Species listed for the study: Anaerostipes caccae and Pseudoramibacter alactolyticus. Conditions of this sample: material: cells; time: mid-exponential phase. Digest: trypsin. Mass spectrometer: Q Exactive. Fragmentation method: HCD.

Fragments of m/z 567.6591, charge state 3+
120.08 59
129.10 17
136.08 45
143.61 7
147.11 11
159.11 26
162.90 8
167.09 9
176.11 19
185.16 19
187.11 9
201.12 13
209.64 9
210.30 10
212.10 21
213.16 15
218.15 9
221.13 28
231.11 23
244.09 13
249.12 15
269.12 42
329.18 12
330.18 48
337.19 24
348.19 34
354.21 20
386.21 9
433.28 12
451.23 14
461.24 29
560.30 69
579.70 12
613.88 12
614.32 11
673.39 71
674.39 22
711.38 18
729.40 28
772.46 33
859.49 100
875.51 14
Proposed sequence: FTVIPNGISVIVNEAK (very high, 99%)
Modified residues: none; Calculated monoisotopic mass: 1699.9509 Da; Precursor mass error: +2.7 ppm; Intensity explained: 75%; Cleavages seen: 10 of 15; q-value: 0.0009; Organism: Pseudoramibacter alactolyticus; Residues whose order the peaks leave open: F1-T2, I4-G7, N13-E14
Fragment ions:
y1 +K 147.11
y2 +A 218.15
y4 +NE 461.24
y5 +V 560.30
y6 +I 673.39
y7 +V 772.46
y8 +S 859.49
b2 +FT 249.12
b3 +V 348.19
b7 729.40
y1-H2O 129.10
y2-NH3 201.12
y3-H2O 329.18
b2-H2O 231.11
b3-H2O 330.18
b7-H2O 711.38
a2 221.13
internal SV-CO 159.11
internal VI-CO 185.16
internal SV 187.11
internal PN 212.10
internal VI 213.16
internal NE 244.09
internal PNG 269.12
imm. F 120.08